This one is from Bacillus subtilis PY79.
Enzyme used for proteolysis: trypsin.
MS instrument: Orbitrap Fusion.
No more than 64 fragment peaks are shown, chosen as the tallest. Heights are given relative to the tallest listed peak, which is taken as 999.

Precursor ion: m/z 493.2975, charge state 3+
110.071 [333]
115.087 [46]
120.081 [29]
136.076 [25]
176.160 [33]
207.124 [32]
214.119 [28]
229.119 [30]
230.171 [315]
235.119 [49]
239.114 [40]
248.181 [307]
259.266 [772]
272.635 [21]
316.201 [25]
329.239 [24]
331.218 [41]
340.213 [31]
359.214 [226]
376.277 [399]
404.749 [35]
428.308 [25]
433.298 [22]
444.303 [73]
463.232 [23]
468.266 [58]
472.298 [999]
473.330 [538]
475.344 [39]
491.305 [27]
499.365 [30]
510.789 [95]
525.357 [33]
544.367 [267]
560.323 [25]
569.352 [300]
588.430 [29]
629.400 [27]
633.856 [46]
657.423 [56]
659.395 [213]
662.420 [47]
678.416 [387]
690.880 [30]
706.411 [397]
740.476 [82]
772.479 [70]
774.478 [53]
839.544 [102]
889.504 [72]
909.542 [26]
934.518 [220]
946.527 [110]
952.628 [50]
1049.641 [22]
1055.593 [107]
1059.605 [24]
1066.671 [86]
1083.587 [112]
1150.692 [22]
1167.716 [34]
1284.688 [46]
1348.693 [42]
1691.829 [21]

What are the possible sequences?
(+229.16)-ELPHIN(+0.98)APK(+229.16)
Assignment confidence: 99%

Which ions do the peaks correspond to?
376.277 is y1; 473.330 is y2; 544.367 is y3; 659.395 is y4; 772.479 is y5; 909.542 is y6; 359.214 is b1; 472.298 is b2; 569.352 is b3; 706.411 is b4; 934.518 is b6; 331.218 is a1; 444.303 is a2; 678.416 is a4; 207.124 is internal PH-CO; 229.119 is internal IN(+0.98); 235.119 is internal PH; 463.232 is internal PHIN(+0.98); 110.071 is imm H; 230.171 is tag ion

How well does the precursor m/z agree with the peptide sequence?
Since the calculated m/z is 493.2975, the error works out to 0.0 ppm.